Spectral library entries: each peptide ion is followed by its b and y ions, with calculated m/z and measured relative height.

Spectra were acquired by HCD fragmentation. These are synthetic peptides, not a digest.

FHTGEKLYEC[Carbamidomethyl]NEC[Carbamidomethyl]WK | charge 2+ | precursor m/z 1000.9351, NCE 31
147.113 50 y1; 285.135 999 b2; 333.192 230 y2; 386.182 240 b3
493.223 210 y3; 572.246 140 b5; 622.265 80 y4; 700.341 110 b6
736.308 80 y5; 754.827 50 b12++; 808.348 40 y12++; 813.425 90 b7
834.843 40 b13++; 858.871 200 y13++; 896.339 190 y6; 927.401 150 y14++
927.882 250 b14++; 976.489 80 b8; 1025.381 150 y7; 1105.531 90 b9
1188.445 250 y8; 1301.529 280 y9; 1429.624 110 y10; 1508.647 70 b12
1558.667 40 y11; 1615.688 190 y12; 1716.736 200 y13

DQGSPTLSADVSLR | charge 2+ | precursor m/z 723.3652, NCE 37
175.119 290 y1; 244.093 589 b2; 301.114 250 b3; 375.235 70 y3
474.303 360 y4; 589.330 80 y5; 660.367 150 y6; 747.400 519 y7
860.484 310 y8; 961.531 310 y9; 1058.584 999 y10; 1145.616 80 y11
1202.638 220 y12

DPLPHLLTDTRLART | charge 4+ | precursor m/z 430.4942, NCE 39
120.066 20 y1; 213.087 60 b2; 308.698 599 y5++; 347.204 40 y3
359.222 999 y6++; 416.735 90 y7++; 432.918 80 y11+++; 460.288 90 y4
465.269 20 y12+++; 467.259 100 y8++; 523.801 240 y9++; 580.343 300 y10++
648.873 100 y11++; 697.399 30 y12++; 717.437 10 y6

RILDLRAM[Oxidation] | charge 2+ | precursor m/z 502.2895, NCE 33
166.053 60 y1; 237.090 60 y2; 270.192 40 b2; 383.277 40 b3
384.248 120 b6++; 419.767 50 b7++; 498.303 999 b4; 506.276 420 y4
611.388 60 b5; 621.302 20 y5; 734.387 40 y6; 838.526 10 b7
847.471 40 y7

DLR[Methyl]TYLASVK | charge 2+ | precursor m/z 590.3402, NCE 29
147.113 559 y1; 229.118 10 b2; 246.181 220 y2; 333.213 170 y3
388.719 20 b6++; 404.250 60 y4; 424.237 70 b7++; 467.753 60 b8++
532.827 999 y9++; 663.346 70 b5; 776.430 140 b6; 781.445 50 y7
847.467 260 b7; 934.499 519 b8; 1033.568 529 b9

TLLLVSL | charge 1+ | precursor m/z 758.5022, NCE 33
215.139 519 b2; 219.134 110 y2; 318.202 30 y3; 328.223 999 b3
431.286 10 y4; 441.307 300 b4; 540.376 40 b5

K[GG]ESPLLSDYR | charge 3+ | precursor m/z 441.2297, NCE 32
175.119 100 y1; 270.624 20 y4++; 278.640 20 b4++; 327.166 20 y5++
338.182 999 y2; 372.188 100 b2; 453.209 120 y3; 459.220 370 b3
540.241 579 y4; 556.273 130 b4; 653.325 380 y5; 669.357 360 b5
766.409 40 y6; 782.441 10 b6; 863.462 10 y7

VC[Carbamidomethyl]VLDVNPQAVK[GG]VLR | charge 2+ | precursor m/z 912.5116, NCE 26
175.119 50 y1; 260.106 320 b2; 288.203 50 y2; 359.175 340 b3
387.271 60 y3; 472.259 100 b4; 512.817 30 y8++; 569.838 20 y9++
587.286 290 b5; 629.409 100 y4; 676.886 30 y11++; 686.354 190 b6
728.478 50 y5; 733.428 70 y12++; 782.962 70 y13++; 799.515 70 y6
800.397 160 b7; 862.977 50 y14++; 927.573 60 y7; 1024.626 999 y8
1096.546 30 b10; 1138.669 789 y9; 1195.614 30 b11; 1237.738 220 y10
1352.765 340 y11; 1437.752 30 b12; 1465.849 180 y12; 1564.917 80 y13

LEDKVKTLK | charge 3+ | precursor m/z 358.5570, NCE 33
147.113 999 y1; 243.134 80 b2; 260.197 380 y2; 294.708 10 y5++
357.213 20 b6++; 358.161 20 b3; 358.755 290 y6++; 361.245 539 y3
416.269 270 y7++; 480.790 110 y8++; 486.256 20 b4; 489.340 480 y4
585.324 20 b5; 588.408 460 y5; 716.503 80 y6; 814.467 50 b7
831.530 30 y7

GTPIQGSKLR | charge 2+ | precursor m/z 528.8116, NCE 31
159.076 40 b2; 175.119 30 y1; 256.129 20 b3; 288.203 10 y2
344.709 50 y6++; 369.213 10 b4; 401.251 50 y7++; 441.756 20 b9++
449.777 999 y8++; 500.301 30 y9++; 503.330 20 y4; 560.352 220 y5
688.410 410 y6; 801.494 90 y7; 898.547 180 y8

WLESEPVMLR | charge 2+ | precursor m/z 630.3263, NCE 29
175.119 50 y1; 288.203 20 y2; 300.171 240 b2; 308.186 20 y5++
419.243 30 y3; 429.213 70 b3; 615.365 549 y5; 645.288 10 b5
744.407 100 y6; 831.439 440 y7; 960.482 999 y8; 1073.566 250 y9